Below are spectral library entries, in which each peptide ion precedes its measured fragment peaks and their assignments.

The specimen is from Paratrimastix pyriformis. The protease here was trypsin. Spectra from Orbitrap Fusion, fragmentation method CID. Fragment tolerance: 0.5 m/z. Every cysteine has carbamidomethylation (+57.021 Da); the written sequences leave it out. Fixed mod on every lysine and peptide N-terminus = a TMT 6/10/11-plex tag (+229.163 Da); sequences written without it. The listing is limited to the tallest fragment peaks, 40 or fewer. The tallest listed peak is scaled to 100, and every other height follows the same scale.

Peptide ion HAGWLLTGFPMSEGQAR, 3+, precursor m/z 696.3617
230.26 5
305.26 5
322.25 86
343.37 5
397.86 7 b5^2
431.15 4 y4
438.47 16 y8^2
454.68 8 b6^2
473.33 4
496.08 10
504.73 4 b7^2
508.24 21
524.40 17 b8-H2O^2
533.27 13 b8^2
533.90 6
556.33 5
592.80 16
593.46 9
606.81 19 b9^2
607.48 13
647.18 7
657.47 6
672.22 4
684.91 4
688.07 12
720.64 9 b11^2
751.96 6
770.79 5
875.39 29 y8
876.39 17 y8 M+1
885.56 39
956.66 4
1050.63 7
1070.73 4
1071.67 100
1072.73 13
1079.55 4 y10
1236.77 4
1237.89 5
1239.02 4
Est. probability: 99%

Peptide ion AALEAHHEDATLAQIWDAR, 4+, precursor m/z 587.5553
246.28 6 y2
331.05 7
361.34 7 y3
385.98 4
395.01 5 y6^2
422.01 2
430.53 4 y7^2
453.63 3
459.50 3
487.71 5
491.22 15
497.25 16 b12^3
511.51 2
520.89 38 b13^3
526.59 13
547.42 64 y4
548.63 15
554.21 5
557.59 2
563.55 100 b14^3
564.90 3
595.37 2
601.34 48 b15^3
638.13 3 b10^2
660.37 20 y5
661.51 8 y5 M+1
663.29 11 b16^3
679.63 15 b11-H2O^2
688.71 15 b11^2
701.63 9 b17^3
725.37 3
736.26 12 b12-H2O^2
745.25 27 b12^2
771.70 4
780.79 25 b13^2
788.37 9 y6
789.58 6
844.86 61 b14^2
859.45 2 y7
901.45 7
Est. probability: 99%

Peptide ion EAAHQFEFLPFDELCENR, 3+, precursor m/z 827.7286
383.81 12 b5^2
457.38 10 b6^2
501.40 4 b3
517.93 7
521.92 39 b7^2
578.15 3 y4
581.57 14 y9-H2O^2
587.03 3
590.45 17 y9^2
595.53 100 b8^2
596.81 2
638.06 25 y10-H2O^2
639.30 3
643.60 3
646.99 4 y10^2
652.05 58 b9^2
691.31 3 y5
766.48 3 b5
774.49 2
792.33 3
799.48 5
800.58 4
816.21 2
820.31 3 y6
896.46 2
935.45 4 y7
952.72 4 b14^2
1097.42 3
1162.56 2 y9-NH3
1179.61 58 y9
1180.86 48
1292.65 4 y10
1293.78 5
1302.78 5 b9
1303.84 7
1439.85 2 y11
1440.80 2 y11 M+1
1447.89 2
1448.90 5
1449.88 3
Est. probability: 99%

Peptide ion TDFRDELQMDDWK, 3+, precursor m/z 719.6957
230.25 3
376.32 6 y1
433.08 11 b5^2
446.28 47 b2
447.28 9 b2 M+1
497.46 6 b6^2
553.93 4 b7^2
562.33 45 y2
563.47 17 y2 M+1
618.12 10 b8^2
677.34 18 y3
678.44 9 y3 M+1
683.52 6 b9^2
693.63 4
705.30 7
708.18 4
713.96 4
741.11 38 b10^2
789.86 4
792.47 7 y4
793.72 3
798.76 77 b11^2
847.83 6
856.90 100 y11^2
891.92 3
923.48 5 y5
924.52 3 y5 M+1
964.77 5
976.46 4 b6-NH3
977.45 3
992.23 3
993.28 6
1001.06 26
1002.19 22
1035.48 3
1036.49 3
1150.58 6
1151.70 5
1164.77 3 y7
1294.96 3
Est. probability: 99%

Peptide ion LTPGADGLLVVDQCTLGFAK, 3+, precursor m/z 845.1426
343.27 13 b1
376.31 50 y1
377.24 10 y1 M+1
444.35 17 b2
447.31 57 y2
448.26 11 y2 M+1
477.96 9 b8^2
534.51 20 b9^2
584.11 42 b10^2
594.41 39 y3
595.42 10 y3 M+1
633.63 28 b11^2
651.44 83 y4
652.50 17 y4 M+1
764.49 13 y5
809.07 19
835.25 34 b14^2
865.59 12 y6
866.70 10
876.68 10 b15-H2O^2
885.82 8 b15^2
933.48 100
941.95 7 b16^2
942.69 10
954.61 14 b8
961.92 8
970.41 13 b17^2
971.15 36
1025.53 9 y7
1026.54 7
1044.53 68 b18^2
1067.76 16 b9
1068.81 14
1071.05 10
1080.21 67
1166.88 26 b10
1167.95 20 b10 M+1
1265.91 24 b11
1266.96 23 b11 M+1
1268.74 9 y9
Est. probability: 99%